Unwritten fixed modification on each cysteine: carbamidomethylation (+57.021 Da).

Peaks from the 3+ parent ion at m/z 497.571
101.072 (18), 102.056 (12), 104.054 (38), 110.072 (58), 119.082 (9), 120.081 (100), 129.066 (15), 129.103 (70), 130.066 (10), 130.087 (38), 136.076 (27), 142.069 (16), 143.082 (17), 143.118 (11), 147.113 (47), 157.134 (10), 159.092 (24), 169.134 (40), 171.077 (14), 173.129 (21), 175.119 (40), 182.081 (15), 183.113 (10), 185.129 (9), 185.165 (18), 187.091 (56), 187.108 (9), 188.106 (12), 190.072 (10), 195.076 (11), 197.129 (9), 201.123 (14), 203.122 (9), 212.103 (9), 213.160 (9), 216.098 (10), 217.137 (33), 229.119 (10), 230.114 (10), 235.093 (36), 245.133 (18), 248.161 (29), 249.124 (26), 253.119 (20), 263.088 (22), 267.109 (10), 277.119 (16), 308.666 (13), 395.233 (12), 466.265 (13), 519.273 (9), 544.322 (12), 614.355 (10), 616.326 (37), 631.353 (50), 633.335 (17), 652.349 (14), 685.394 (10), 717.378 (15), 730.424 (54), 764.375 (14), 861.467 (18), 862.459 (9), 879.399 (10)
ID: NTQTQEHWAFTK
Match confidence: 99%
Other contenders: n/a
PTMs: none
Chemical formula: C66H95N19O21
Intensity explained: 33%
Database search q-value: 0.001
Source protein: P-type Na(+) transporter (ena-1, Q1K506)
Position in protein: 546-557
Measured neutral mass: 1489.691 Da
Annotation: 147.113 -> y1, 248.161 -> y2, 395.233 -> y3, 466.265 -> y4, 652.349 -> y5, 216.098 -> b2, 129.103 -> y1-H2O, 130.087 -> y1-NH3, 188.106 -> a2, 101.072 -> immonium Q, 102.056 -> immonium E, 110.072 -> immonium H, 120.081 -> immonium F, 159.092 -> immonium W

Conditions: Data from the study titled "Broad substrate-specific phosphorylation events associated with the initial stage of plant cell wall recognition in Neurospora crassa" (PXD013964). Sampled organism(s): Neurospora crassa. Conditions of this sample: strain: FGSC 2489; genotype: wild type; medium: Vogel's salts, pre-grown on 2% sucrose; treatment: D-xylose; dose: 2 mM; time: 2 minute. Proteins were proteolysed with trypsin. Spectrometer: Q Exactive.